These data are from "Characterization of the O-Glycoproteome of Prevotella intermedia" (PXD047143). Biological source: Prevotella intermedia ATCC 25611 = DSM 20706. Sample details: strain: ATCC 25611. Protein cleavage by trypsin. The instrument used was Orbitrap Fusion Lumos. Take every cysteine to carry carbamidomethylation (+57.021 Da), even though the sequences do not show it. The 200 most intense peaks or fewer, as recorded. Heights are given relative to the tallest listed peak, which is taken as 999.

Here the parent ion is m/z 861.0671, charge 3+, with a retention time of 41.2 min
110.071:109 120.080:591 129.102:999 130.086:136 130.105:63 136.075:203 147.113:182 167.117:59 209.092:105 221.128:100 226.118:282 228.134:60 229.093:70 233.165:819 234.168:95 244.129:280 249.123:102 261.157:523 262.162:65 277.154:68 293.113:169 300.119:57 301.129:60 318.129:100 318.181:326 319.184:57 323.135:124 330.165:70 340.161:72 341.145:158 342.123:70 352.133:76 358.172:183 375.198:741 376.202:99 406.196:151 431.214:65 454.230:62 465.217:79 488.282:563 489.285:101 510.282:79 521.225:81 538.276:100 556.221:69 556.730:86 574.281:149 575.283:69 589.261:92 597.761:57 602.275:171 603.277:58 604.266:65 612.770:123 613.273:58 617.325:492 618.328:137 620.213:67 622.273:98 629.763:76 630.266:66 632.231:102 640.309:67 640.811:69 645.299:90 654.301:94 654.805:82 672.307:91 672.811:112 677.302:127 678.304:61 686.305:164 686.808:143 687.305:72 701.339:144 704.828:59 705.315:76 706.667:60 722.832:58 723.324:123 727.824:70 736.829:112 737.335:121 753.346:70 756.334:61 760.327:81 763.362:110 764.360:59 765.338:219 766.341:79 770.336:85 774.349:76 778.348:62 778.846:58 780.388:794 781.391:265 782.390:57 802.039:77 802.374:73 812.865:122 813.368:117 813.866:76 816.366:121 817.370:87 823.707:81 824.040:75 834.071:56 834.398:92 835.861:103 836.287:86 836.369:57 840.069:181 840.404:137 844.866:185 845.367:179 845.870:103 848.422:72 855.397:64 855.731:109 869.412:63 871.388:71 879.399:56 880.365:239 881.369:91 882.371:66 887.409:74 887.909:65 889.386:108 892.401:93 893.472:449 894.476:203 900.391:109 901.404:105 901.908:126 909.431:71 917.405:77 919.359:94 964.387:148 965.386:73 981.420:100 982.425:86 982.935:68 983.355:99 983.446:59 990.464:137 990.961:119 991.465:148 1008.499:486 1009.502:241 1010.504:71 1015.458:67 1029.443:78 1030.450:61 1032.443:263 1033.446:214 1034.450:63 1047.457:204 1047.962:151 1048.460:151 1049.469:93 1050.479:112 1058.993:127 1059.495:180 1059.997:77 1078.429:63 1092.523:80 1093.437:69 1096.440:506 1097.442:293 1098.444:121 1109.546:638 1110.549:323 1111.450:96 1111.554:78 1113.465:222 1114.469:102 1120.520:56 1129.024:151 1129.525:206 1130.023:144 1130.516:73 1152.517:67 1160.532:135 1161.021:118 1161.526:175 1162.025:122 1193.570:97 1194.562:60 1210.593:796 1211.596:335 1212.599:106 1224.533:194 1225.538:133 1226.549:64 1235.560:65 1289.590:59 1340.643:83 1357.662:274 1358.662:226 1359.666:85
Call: IFGM(ox)HYDTDKFTTDLYEINNK - near certain, 99%
Mods: oxidation on M4; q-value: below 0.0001; Precursor neutral mass: 2580.179 Da; Residues the ladder does not order: I1-F2
Explained peaks: 110.071 immonium H, 120.080 immonium F, 129.102 y(1)-H2O, 130.086 y(1)-NH3, 130.105 y(1)-H2O isotope, 136.075 immonium Y, 147.113 y(1), 221.128 internal FT-CO, 228.134 internal IN, 229.093 internal NN, 233.165 a(2), 234.168 a(2) isotope, 244.129 y(2)-NH3, 249.123 internal FT, 261.157 b(2), 262.162 b(2) isotope, 277.154 internal LY, 293.113 internal YE, 300.119 internal TTD-H2O, 301.129 internal HY, 318.129 internal TTD, 318.181 b(3), 319.184 b(3) isotope, 330.165 internal TDL, 342.123 internal GM(ox)H, 352.133 internal FGM(ox), 358.172 y(3)-NH3, 375.198 y(3), 376.202 y(3) isotope, 406.196 internal LYE, 431.214 internal TTDL, 465.217 b(4), 488.282 y(4), 489.285 y(4) isotope, 521.225 internal DLYE, 538.276 b(5)-CH4SO, 574.281 a(5), 575.283 a(5) isotope, 602.275 b(5), 603.277 b(5) isotope, 612.770 b(10)²⁺, 613.273 b(10)²⁺ isotope, 617.325 y(5), 618.328 y(5) isotope, 677.302 b(11)-H2O²⁺, 686.305 b(11)²⁺, 686.808 b(11)²⁺ isotope, 687.305 b(11)²⁺ 2nd isotope, 701.339 b(6)-CH4SO, 727.824 b(12)-H2O²⁺, 736.829 b(12)²⁺, 737.335 b(12)²⁺ isotope, 763.362 y(6)-NH3, 764.360 y(6)-NH3 isotope, 765.338 b(6), 766.341 b(6) isotope, 774.349 y(19)³⁺, 778.348 b(13)-H2O²⁺, 778.846 b(13)-H2O²⁺ isotope, 780.388 y(6), 781.391 y(6) isotope, 782.390 y(6) 2nd isotope, 816.366 b(7)-CH4SO, 817.370 b(7)-CH4SO isotope, 835.861 b(14)-H2O²⁺, 836.369 b(14)-H2O²⁺ isotope, 844.866 b(14)²⁺, 845.367 b(14)²⁺ isotope, 845.870 b(14)²⁺ 2nd isotope, 855.397 prec-NH3³⁺, 855.731 prec-NH3³⁺ isotope, 880.365 b(7), 881.369 b(7) isotope, 882.371 b(7) 2nd isotope, 892.401 b(15)-H2O²⁺, 893.472 y(7), 894.476 y(7) isotope, 981.420 b(8), 982.425 b(8) isotope, 990.464 y(16)²⁺, 990.961 y(16)²⁺ isotope, 991.465 y(16)²⁺ 2nd isotope, 1008.499 y(8), 1009.502 y(8) isotope, 1010.504 y(8) 2nd isotope, 1032.443 b(9)-CH4SO, 1033.446 b(9)-CH4SO isotope, 1034.450 b(9)-CH4SO 2nd isotope, 1047.457 b(17)²⁺, 1047.962 b(17)²⁺ isotope, 1048.460 b(17)²⁺ 2nd isotope, 1050.479 y(17)-NH3²⁺, 1058.993 y(17)²⁺, 1059.495 y(17)²⁺ isotope, 1059.997 y(17)²⁺ 2nd isotope, 1078.429 b(9)-H2O, 1092.523 y(9)-NH3, 1096.440 b(9), 1097.442 b(9) isotope, 1098.444 b(9) 2nd isotope, 1109.546 y(9), 1110.549 y(9) isotope, 1111.554 y(9) 2nd isotope, 1152.517 b(19)-NH3²⁺, 1160.532 b(10)-CH4SO, 1161.526 b(10)-CH4SO isotope, 1193.570 y(10)-NH3, 1210.593 y(10), 1211.596 y(10) isotope, 1212.599 y(10) 2nd isotope, 1224.533 b(10), 1225.538 b(10) isotope, 1226.549 b(10) 2nd isotope, 1340.643 y(11)-NH3, 1357.662 y(11), 1358.662 y(11) isotope, 1359.666 y(11) 2nd isotope